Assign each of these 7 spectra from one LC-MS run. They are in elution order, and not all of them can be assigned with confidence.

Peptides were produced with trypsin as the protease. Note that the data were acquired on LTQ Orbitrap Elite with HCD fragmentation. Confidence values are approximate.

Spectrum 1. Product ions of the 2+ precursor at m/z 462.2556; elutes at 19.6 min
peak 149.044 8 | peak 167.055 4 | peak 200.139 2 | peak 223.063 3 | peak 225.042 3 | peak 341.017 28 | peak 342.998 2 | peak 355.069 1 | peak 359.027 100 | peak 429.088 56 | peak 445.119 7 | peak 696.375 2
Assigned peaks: 696.38 y6; 200.14 a2
Possible identities: {"NLPSHLSR": "60%"}
Precursor neutral mass: 922.497 Da

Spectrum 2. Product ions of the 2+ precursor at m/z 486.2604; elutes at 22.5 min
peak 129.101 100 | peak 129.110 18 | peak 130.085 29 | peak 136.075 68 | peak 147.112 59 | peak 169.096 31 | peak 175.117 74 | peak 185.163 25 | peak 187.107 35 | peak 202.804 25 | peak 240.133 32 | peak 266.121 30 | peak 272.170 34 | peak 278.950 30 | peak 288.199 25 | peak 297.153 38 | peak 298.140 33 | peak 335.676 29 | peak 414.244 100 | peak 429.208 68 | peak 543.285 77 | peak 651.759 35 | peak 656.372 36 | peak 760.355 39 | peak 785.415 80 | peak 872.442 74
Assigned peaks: 175.12 y1 +R; 414.24 y4 +PAA; 543.29 y5 +E; 656.37 y6 +I; 785.42 y7 +E; 872.44 y8 +S; 187.11 b2 +VS; 169.10 b2-H2O; 298.14 b3-H2O; 240.13 internal PAA
Possible identities: {"VSEIEPAAR": "99%"}
Formula: C41H70N12O15; Theoretical neutral mass: 970.5084 Da; Mass error: -2.2 ppm; Matched intensity: 47%; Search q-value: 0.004; Precursor neutral mass: 970.506 Da

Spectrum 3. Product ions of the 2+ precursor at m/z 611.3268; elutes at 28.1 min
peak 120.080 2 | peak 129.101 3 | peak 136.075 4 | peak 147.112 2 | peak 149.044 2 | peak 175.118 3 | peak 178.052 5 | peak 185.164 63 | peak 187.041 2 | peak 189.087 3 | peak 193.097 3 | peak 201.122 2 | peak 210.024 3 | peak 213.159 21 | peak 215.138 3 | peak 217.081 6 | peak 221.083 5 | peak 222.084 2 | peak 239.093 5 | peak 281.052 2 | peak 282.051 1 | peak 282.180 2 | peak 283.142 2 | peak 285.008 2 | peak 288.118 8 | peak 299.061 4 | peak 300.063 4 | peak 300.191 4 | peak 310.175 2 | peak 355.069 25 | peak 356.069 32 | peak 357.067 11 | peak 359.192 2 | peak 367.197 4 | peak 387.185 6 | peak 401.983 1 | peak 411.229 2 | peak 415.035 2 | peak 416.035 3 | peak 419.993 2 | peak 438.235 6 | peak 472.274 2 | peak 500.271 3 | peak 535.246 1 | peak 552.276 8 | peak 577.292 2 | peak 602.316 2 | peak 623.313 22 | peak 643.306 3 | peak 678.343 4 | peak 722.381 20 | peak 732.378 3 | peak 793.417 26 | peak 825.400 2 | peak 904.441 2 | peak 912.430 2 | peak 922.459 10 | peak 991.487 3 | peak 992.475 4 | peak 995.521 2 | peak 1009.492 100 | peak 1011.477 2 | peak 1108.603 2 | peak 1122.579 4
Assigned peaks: 147.11 y1 +K; 310.18 y2 +Y; 367.20 y3 +G; 438.24 y4 +A; 552.28 y5 +N; 623.31 y6 +A; 722.38 y7 +V; 793.42 y8 +A; 922.46 y9 +E; 1009.49 y10 +S; 1122.58 y11 +I; 213.16 b2 +VI; 300.19 b3 +S; 500.27 b5 +EA; 129.10 y1-H2O; 535.25 y5-NH3; 991.49 y10-H2O; 282.18 b3-H2O; 185.16 a2; 472.27 a5; 602.32 parent-H2O^2+; 189.09 internal SE-CO; 201.12 internal IS; 217.08 internal SE; 288.12 internal SEA; 387.19 internal SEAV; 136.08 immonium Y
Possible identities: {"VISEAVANAGYK": "99%"}
Formula: C54H88N14O18; Theoretical neutral mass: 1220.6401 Da; Mass error: -0.9 ppm; Matched intensity: 68%; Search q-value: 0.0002; Precursor neutral mass: 1220.639 Da

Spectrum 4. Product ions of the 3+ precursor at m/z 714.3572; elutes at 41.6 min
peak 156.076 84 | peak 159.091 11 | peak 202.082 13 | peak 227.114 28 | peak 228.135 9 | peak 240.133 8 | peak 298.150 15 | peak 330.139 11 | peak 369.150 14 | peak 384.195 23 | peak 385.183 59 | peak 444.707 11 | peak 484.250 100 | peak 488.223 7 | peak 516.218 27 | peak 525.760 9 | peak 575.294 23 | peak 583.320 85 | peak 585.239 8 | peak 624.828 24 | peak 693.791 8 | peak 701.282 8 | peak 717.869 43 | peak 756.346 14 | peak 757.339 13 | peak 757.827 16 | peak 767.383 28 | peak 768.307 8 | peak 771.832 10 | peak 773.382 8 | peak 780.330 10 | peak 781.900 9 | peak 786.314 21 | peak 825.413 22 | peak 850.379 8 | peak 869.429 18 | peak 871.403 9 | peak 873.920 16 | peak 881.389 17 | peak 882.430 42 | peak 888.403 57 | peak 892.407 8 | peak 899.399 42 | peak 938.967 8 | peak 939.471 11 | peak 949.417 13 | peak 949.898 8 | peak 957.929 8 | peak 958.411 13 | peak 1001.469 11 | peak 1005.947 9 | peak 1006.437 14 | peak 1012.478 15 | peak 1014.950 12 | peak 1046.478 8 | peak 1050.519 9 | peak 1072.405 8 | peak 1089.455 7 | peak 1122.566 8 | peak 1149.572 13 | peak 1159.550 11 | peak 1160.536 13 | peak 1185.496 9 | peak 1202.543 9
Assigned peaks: 888.40 y7; 444.71 y7^2+; 1159.55 y10 +SAI; 756.35 b6; 869.43 b7 +L; 1122.57 b10-H2O; 159.09 immonium W
Possible identities: {"HPYTWALISAIPEDRDEK": "40%"}
Precursor neutral mass: 2140.050 Da

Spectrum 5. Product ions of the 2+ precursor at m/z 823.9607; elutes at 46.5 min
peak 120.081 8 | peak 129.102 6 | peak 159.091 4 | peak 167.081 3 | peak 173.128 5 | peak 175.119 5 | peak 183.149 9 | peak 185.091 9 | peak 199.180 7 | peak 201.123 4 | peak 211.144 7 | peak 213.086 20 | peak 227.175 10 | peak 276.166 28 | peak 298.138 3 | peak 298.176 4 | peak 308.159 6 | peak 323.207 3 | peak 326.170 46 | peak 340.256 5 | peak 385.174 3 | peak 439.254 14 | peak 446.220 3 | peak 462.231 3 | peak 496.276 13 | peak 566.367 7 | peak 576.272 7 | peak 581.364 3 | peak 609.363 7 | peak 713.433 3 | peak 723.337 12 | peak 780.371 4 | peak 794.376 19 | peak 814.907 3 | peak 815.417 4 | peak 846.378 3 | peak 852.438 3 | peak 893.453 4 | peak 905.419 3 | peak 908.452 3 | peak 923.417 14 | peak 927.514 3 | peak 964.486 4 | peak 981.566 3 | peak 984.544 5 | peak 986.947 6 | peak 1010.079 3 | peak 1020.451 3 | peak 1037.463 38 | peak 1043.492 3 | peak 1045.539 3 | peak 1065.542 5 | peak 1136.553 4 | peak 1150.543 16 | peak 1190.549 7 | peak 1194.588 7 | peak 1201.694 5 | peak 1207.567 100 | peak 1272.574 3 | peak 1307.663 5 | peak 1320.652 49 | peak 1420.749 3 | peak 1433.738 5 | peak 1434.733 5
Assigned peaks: 780.37 y7; 893.45 y8 +L; 964.49 y9 +A; 1065.54 y10 +T; 1194.59 y11 +E; 1307.66 y12 +I; 1420.75 y13 +L; 227.18 b2 +IL; 340.26 b3 +L; 129.10 y1-H2O; 199.18 a2
Possible identities: {"ILLIETALTENSTTK": "90%"}
Formula: C72H127N17O26; Theoretical neutral mass: 1645.9138 Da; Mass error: -4.2 ppm; Matched intensity: 10%; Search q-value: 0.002; Precursor neutral mass: 1645.907 Da
Likely interfering peptide: DPILGLNEAFNADTR/2 at m/z 823.41, with 175.12 y1; 213.09 b2; 276.17 y2; 326.17 b3; 439.25 b4; 462.23 y4; 496.28 b5; 576.27 y5; 609.36 b6; 723.34 y6; 794.38 y7; 923.42 y8; 1037.46 y9; 1150.54 y10; 1207.57 y11; 1320.65 y12; 1433.74 y13

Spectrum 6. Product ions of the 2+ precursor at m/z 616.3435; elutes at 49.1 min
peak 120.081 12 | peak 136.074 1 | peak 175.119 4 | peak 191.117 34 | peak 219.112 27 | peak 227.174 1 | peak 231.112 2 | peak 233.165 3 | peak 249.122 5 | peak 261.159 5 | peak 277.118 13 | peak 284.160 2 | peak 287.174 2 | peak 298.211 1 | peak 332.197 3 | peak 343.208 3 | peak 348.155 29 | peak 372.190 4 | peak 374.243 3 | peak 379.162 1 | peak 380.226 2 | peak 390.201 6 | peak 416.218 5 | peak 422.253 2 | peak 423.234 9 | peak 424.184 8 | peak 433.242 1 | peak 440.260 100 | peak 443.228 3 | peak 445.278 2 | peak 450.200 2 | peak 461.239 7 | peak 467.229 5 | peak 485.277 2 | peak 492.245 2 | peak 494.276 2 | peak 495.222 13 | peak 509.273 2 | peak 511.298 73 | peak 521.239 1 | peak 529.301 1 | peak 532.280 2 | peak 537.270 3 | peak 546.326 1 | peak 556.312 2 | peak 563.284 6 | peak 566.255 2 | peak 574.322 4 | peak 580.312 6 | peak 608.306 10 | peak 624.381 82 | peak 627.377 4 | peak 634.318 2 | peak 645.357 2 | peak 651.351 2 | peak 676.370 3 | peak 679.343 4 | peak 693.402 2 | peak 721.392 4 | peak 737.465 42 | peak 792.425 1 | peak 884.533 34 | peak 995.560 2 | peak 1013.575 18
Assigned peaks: 175.12 y1 +R; 343.21 y3 +PA; 440.26 y4 +P; 511.30 y5 +A; 624.38 y6 +L; 737.47 y7 +L; 884.53 y8 +F; 1013.58 y9 +E; 219.11 b2 +AF; 348.16 b3 +E; 495.22 b4 +F; 608.31 b5 +L; 721.39 b6 +L; 792.43 b7 +A; 422.25 y4-H2O; 423.23 y4-NH3; 494.28 y5-NH3; 995.56 y9-H2O; 191.12 a2; 467.23 a4; 580.31 a5; 227.17 internal LL; 233.17 internal FL-CO; 249.12 internal FE-CO; 261.16 internal FL; 277.12 internal FE; 298.21 internal LLA; 372.19 internal EFL-H2O; 374.24 internal FLL; 390.20 internal EFL; 424.18 internal FEF; 445.28 internal FLLA; 537.27 internal FEFL; 120.08 immonium F
Possible identities: {"AFEFLLAPPAR": "99%"}
Formula: C60H90N14O14; Theoretical neutral mass: 1230.6761 Da; Mass error: -3.0 ppm; Matched intensity: 88%; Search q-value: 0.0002; Precursor neutral mass: 1230.672 Da

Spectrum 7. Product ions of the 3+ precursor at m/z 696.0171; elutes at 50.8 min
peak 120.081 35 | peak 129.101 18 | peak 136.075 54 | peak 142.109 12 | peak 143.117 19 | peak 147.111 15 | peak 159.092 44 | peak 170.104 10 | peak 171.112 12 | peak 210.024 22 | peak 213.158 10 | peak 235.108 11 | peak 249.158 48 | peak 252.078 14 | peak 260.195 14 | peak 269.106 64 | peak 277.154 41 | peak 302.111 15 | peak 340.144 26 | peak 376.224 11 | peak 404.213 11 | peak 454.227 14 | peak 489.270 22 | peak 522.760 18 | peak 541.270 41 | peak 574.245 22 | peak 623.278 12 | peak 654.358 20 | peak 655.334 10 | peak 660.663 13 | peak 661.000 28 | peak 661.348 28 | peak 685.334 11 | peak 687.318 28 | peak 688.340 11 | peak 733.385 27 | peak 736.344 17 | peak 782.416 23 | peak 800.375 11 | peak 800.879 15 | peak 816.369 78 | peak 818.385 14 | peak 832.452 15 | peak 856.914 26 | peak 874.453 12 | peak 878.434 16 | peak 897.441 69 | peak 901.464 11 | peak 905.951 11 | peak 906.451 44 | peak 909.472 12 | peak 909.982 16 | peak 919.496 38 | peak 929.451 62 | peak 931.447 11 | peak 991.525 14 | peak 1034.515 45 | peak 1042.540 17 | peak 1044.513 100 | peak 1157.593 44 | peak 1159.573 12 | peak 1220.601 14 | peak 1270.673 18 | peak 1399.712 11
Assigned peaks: nothing assigned
Possible identities: none found
Precursor neutral mass: 2085.029 Da